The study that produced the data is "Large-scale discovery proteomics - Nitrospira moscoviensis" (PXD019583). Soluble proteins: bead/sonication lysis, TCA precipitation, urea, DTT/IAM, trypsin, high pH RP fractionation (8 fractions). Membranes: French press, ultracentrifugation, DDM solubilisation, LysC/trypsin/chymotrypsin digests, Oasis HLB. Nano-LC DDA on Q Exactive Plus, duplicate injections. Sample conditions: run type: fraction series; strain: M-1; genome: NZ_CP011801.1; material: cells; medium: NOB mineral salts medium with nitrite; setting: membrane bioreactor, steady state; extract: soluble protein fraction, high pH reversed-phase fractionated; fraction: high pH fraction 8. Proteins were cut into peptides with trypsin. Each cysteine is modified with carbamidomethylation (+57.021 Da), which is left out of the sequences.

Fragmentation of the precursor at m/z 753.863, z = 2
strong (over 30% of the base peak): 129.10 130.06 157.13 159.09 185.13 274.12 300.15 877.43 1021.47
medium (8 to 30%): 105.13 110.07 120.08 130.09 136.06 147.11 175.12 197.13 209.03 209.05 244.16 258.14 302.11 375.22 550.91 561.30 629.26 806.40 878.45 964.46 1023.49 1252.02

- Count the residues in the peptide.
  The peptide is 14 residues long.

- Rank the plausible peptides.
  LADWGSAGSTWVEK (99%)

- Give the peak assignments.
  y1-H2O = 129.10, y1-NH3 = 130.09, y1 = 147.11, a2 = 157.13, immonium W = 159.09, b2 = 185.13, y2-H2O = 258.14, int. DW-CO = 274.12, b3 = 300.15, int. DW = 302.11, y3 = 375.22, y4 = 561.30, y7 = 806.40, y8 = 877.43, y9 = 964.46

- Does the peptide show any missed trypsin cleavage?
  None were missed.

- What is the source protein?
  NADH-quinone oxidoreductase, membrane subunit L (nuoL, A0A0K2G6W3), residues 591 to 604.